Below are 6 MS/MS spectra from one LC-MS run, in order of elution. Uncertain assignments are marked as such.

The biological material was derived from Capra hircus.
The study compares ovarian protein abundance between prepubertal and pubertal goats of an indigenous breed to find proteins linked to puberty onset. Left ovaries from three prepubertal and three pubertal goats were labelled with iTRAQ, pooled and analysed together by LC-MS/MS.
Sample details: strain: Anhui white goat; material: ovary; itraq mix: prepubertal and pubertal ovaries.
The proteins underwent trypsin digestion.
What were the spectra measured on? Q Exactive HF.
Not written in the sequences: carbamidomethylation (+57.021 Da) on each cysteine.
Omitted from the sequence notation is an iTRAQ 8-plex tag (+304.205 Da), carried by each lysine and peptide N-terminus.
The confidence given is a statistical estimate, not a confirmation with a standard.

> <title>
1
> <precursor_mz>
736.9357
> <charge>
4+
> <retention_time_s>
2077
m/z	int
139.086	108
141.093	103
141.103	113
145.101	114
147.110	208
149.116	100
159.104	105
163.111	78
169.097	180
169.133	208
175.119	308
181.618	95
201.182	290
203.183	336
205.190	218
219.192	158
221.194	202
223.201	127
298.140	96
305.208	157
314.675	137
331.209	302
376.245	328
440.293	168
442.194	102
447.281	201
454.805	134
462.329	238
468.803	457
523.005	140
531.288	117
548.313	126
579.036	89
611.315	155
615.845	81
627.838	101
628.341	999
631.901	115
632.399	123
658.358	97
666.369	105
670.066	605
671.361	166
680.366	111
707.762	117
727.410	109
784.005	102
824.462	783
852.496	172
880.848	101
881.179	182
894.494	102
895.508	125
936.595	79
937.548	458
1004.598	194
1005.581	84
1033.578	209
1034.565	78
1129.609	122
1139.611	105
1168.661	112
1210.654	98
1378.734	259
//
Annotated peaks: no assignments
Proposed sequence: no confident match

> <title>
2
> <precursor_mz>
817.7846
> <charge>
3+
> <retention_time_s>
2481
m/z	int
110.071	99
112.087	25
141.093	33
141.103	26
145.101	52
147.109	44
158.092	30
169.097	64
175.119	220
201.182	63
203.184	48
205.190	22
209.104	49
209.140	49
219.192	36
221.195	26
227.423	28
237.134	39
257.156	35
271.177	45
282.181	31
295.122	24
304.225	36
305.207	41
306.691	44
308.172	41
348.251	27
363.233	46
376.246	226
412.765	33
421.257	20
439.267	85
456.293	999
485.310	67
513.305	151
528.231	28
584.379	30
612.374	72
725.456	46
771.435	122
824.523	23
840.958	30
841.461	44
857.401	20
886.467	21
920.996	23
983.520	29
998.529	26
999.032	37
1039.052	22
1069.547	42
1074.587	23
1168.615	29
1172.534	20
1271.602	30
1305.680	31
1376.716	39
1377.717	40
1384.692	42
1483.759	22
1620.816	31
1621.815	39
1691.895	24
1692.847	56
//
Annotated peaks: y1 +R 175.119, y4 +PAL 456.293, y7 +SID 771.435, y8 +N[+0.9840] 886.467, y9 +P 983.520, b1 +A 376.246, b2 +H 513.305, b2²⁺ 257.156, b3 +V 612.374, b3²⁺ 306.691, b4 +I 725.456, b4²⁺ 363.233, b5 +V 824.523, b5²⁺ 412.765, b13²⁺ 840.958, b16²⁺ +SID 998.529, y1-NH3 158.092, y2-NH3 271.177, y4-NH3 439.267, a1 348.251, a2 485.310, a3 584.379, internal PA-CO 141.103, internal PA 169.097, internal HV-CO 209.140, internal HV 237.134, internal PAL 282.181, internal PN[+0.9840]SID 528.231, Imm-H 110.071, Imm-R-NH3 112.087, b13²⁺ 13C 841.461, b16²⁺ 13C 999.032
Proposed sequence: AHVIVMAATNRPN[+0.9840]SIDPALR
Chance of being right: 0.99
Also possible: none in contention
PTMs: deamidation on N13

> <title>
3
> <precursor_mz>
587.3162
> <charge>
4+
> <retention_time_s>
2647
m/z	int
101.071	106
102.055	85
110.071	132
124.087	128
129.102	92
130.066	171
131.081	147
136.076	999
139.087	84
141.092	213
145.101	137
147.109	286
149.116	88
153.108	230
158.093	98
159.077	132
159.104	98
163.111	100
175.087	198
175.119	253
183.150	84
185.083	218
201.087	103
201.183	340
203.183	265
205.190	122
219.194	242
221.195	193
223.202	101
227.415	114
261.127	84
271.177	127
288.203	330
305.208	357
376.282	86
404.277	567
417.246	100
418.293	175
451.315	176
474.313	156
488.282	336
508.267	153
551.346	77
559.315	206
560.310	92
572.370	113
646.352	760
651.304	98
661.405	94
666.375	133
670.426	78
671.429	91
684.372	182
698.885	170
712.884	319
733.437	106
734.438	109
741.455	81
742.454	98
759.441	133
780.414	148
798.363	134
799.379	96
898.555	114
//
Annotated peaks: y1 +R 175.119, y2 +L 288.203, y3 +E 417.246, y4 +A 488.282, y5 +A 559.315, y6 +S 646.352, y7 +I 759.441, b1 +V 404.277, b2 +F 551.346, b3 +D 666.375, b7²⁺ 684.372, b8²⁺ +G 712.884, y1-NH3 158.093, y2-NH3 271.177, a1 376.282, internal SA-CO 131.081, internal SA 159.077, internal AE 201.087, Imm-E 102.055, Imm-Y 136.076
Proposed sequence: VFDKDGN[-17.0265]GYISAAELR
Chance of being right: 0.70
Also possible: none in contention

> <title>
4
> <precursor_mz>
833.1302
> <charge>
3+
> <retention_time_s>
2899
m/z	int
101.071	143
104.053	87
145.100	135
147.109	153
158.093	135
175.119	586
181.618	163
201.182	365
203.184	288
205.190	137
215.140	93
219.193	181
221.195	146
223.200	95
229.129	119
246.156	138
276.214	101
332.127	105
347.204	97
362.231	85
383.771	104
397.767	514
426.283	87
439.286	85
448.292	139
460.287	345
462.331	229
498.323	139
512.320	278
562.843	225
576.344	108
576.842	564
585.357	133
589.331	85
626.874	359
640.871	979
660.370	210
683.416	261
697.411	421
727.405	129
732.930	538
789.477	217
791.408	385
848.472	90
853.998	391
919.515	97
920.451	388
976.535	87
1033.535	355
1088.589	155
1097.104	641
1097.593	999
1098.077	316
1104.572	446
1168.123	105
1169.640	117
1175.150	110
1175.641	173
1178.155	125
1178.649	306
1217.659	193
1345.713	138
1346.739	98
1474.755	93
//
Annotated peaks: no assignments
Proposed sequence: unassigned

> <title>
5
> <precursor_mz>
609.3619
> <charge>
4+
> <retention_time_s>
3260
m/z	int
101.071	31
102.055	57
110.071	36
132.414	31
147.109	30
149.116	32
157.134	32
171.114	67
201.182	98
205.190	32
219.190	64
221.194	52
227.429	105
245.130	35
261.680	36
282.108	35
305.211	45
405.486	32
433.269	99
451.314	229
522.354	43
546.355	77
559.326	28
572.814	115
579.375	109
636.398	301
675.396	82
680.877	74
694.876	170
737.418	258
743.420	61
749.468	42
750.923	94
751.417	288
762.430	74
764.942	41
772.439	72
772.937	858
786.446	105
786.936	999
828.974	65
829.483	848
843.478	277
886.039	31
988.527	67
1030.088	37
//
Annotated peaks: no assignments
Proposed sequence: unassigned

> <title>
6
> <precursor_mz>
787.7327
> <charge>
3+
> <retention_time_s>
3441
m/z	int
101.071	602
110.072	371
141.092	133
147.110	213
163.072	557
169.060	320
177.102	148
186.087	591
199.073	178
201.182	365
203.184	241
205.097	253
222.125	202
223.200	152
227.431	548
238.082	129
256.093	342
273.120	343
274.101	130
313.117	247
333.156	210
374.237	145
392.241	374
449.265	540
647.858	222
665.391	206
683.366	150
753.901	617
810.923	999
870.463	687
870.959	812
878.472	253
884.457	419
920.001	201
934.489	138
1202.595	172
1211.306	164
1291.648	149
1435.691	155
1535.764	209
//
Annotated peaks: y2 +SG 163.072, b1 +S 392.241, b2 +G 449.265, b6 878.472, b9²⁺ +IFR 647.858, b11²⁺ +PD 753.901, b12²⁺ +N 810.923, b13²⁺ +F 884.457, y3-H2O 273.120, y3-NH3 274.101, internal FGQ 333.156, Imm-Q 101.071
Proposed sequence: SGPFGQIFRPDNFVFGQSG
Chance of being right: 0.90
Also possible: none in contention
PTMs: only the fixed ones
Peptide ends: one end was not made by the enzyme